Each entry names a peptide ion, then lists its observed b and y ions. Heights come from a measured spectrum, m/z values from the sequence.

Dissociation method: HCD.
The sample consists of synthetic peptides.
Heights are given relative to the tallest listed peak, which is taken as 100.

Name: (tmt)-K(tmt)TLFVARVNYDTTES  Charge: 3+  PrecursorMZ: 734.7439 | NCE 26
BEGIN PEAKS
106.050 [31%] (y1+),
235.092 [31%] (y2+),
294.218 [23%] (b1++),
336.140 [23%] (y3+),
344.742 [31%] (b2++),
401.284 [100%] (b3++),
437.188 [8%] (y4+),
474.818 [54%] (b4++),
524.352 [31%] (b5++),
559.871 [8%] (b6++),
637.921 [15%] (b7++),
687.455 [15%] (b8++),
744.477 [31%] (b9++),
826.008 [23%] (b10++),
883.522 [92%] (b11++),
934.046 [69%] (b12++),
984.570 [92%] (b13++),
1049.091 [31%] (b14++),
1155.528 [8%] (y10+),
1254.596 [8%] (y11+),
1401.664 [8%] (y12+)
END PEAKS

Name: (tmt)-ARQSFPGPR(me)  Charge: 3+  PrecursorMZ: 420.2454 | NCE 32
BEGIN PEAKS
172.108 [6%] (y3++),
189.135 [22%] (y1+),
220.634 [20%] (y4++),
229.158 [21%] (b2++),
286.187 [8%] (y2+),
293.187 [5%] (b3++),
301.207 [7%] (b1+),
336.703 [14%] (b4++),
343.209 [16%] (y3+),
410.237 [45%] (b5++),
440.262 [100%] (y4+),
457.308 [5%] (b2+),
458.764 [5%] (b6++),
479.764 [3%] (y8++),
487.274 [94%] (b7++),
535.801 [2%] (b8++),
587.330 [13%] (y5+),
674.362 [11%] (y6+),
802.421 [13%] (y7+),
819.467 [6%] (b5+),
973.542 [3%] (b7+)
END PEAKS

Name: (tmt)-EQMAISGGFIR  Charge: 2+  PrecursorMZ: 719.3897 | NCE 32
BEGIN PEAKS
175.119 [100%] (y1+),
288.203 [6%] (y2+),
359.213 [73%] (b1+),
487.271 [47%] (b2+),
492.293 [5%] (y4+),
549.314 [11%] (y5+),
618.312 [38%] (b3+),
636.346 [33%] (y6+),
689.349 [66%] (b4+),
749.430 [25%] (y7+),
802.433 [68%] (b5+),
820.468 [46%] (y8+),
889.465 [18%] (b6+),
946.487 [12%] (b7+),
951.508 [44%] (y9+),
1003.508 [59%] (b8+),
1079.567 [80%] (y10+),
1150.576 [71%] (b9+),
1263.661 [34%] (b10+)
END PEAKS

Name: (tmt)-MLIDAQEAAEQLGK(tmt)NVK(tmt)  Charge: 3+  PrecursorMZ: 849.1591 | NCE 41
BEGIN PEAKS
361.211 [92%] (b1+),
376.276 [51%] (y1+),
473.826 [3%] (y4++),
474.295 [84%] (b2+),
475.344 [13%] (y2+),
502.337 [17%] (y5++),
558.879 [10%] (y6++),
587.379 [37%] (b3+),
589.387 [24%] (y3+),
622.908 [10%] (y7++),
687.429 [7%] (y8++),
702.406 [100%] (b4+),
722.948 [7%] (y9++),
758.467 [10%] (y10++),
773.443 [30%] (b5+),
822.988 [3%] (y11++),
887.017 [3%] (y12++),
901.501 [22%] (b6+),
922.536 [6%] (y13++),
946.645 [5%] (y4+),
980.049 [3%] (y14++),
1003.666 [20%] (y5+),
1030.544 [16%] (b7+),
1036.067 [2%] (b15++),
1036.591 [3%] (y15++),
1085.601 [2%] (b16++),
1101.581 [12%] (b8+),
1116.750 [8%] (y6+),
1172.618 [7%] (b9+),
1244.809 [4%] (y7+),
1301.661 [7%] (b10+),
1373.852 [3%] (y8+),
1429.719 [2%] (b11+),
1444.889 [3%] (y9+)
END PEAKS

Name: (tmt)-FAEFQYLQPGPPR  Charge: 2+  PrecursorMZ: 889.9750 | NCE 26
BEGIN PEAKS
175.119 [4%] (y1+),
272.172 [2%] (y2+),
369.224 [12%] (y3+),
377.239 [53%] (b1+),
426.246 [5%] (y4+),
448.276 [30%] (b2+),
464.256 [1%] (y8++),
523.299 [100%] (y5+),
577.318 [57%] (b3+),
651.357 [26%] (y6+),
724.387 [23%] (b4+),
764.441 [14%] (y7+),
852.445 [27%] (b5+),
927.505 [22%] (y8+),
1015.509 [21%] (b6+),
1055.563 [15%] (y9+),
1128.593 [27%] (b7+),
1202.632 [31%] (y10+),
1256.651 [58%] (b8+),
1331.674 [16%] (y11+),
1402.711 [28%] (y12+),
1410.725 [7%] (b10+)
END PEAKS

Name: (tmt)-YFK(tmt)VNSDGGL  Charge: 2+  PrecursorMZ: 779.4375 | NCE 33
BEGIN PEAKS
393.234 [10%] (b1+),
540.302 [3%] (b2+),
555.839 [12%] (b5++),
599.355 [8%] (b6++),
656.869 [100%] (b7++),
685.379 [11%] (b8++),
713.890 [17%] (b9++),
897.560 [2%] (b3+),
996.628 [2%] (b4+),
1018.573 [3%] (y8+),
1110.671 [1%] (b5+),
1165.641 [6%] (y9+)
END PEAKS

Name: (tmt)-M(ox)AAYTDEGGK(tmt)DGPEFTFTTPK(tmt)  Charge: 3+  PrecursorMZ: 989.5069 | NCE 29
BEGIN PEAKS
376.276 [15%] (y1+),
377.206 [11%] (b1+),
448.243 [6%] (b2+),
473.328 [100%] (y2+),
519.280 [6%] (b3+),
574.376 [20%] (y3+),
675.424 [20%] (y4+),
682.343 [5%] (b4+),
749.884 [8%] (b10++),
783.391 [2%] (b5+),
807.398 [43%] (b11++),
822.492 [18%] (y5+),
835.908 [3%] (b12++),
898.418 [11%] (b6+),
913.509 [5%] (y12++),
923.540 [18%] (y6+),
942.019 [3%] (y13++),
948.956 [11%] (b14++),
970.530 [22%] (y14++),
1022.490 [6%] (b15++),
1027.460 [6%] (b7+),
1035.051 [32%] (y15++),
1070.608 [14%] (y7+),
1073.014 [5%] (b16++),
1092.565 [12%] (y16++),
1143.089 [14%] (y17++),
1146.548 [6%] (b17++),
1197.072 [3%] (b18++),
1224.620 [8%] (y18++),
1247.596 [5%] (b19++),
1260.139 [7%] (y19++),
1295.657 [15%] (y20++),
1296.704 [11%] (y9+),
1353.725 [51%] (y10+),
1468.752 [7%] (y11+),
1613.788 [4%] (b11+)
END PEAKS

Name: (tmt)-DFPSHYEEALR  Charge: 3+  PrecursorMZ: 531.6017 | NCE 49
BEGIN PEAKS
175.119 [60%] (y1+),
288.203 [6%] (y2+),
345.197 [100%] (b1+),
359.240 [12%] (y3+),
407.208 [2%] (b5++),
488.283 [7%] (y4+),
492.266 [48%] (b2+),
589.318 [15%] (b3+),
617.325 [8%] (y5+),
676.350 [16%] (b4+),
780.389 [7%] (y6+)
END PEAKS

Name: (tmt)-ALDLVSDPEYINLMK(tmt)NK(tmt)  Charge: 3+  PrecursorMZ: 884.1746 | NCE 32
BEGIN PEAKS
301.207 [23%] (b1+),
376.276 [32%] (y1+),
414.291 [15%] (b2+),
489.812 [5%] (y4++),
490.319 [22%] (y2+),
529.318 [79%] (b3+),
546.354 [5%] (y5++),
603.376 [10%] (y6++),
642.402 [45%] (b4+),
741.471 [47%] (b5+),
828.503 [13%] (b6+),
847.577 [13%] (y3+),
854.497 [79%] (y10++),
943.530 [100%] (b7+),
955.526 [11%] (y12++),
978.617 [23%] (y4+),
1061.603 [11%] (y14++),
1091.701 [9%] (y5+),
1169.625 [24%] (b9+),
1205.744 [26%] (y6+),
1318.828 [9%] (y7+),
1332.688 [7%] (b10+),
1481.891 [8%] (y8+),
1610.934 [10%] (y9+),
1707.987 [12%] (y10+),
1910.046 [5%] (y12+)
END PEAKS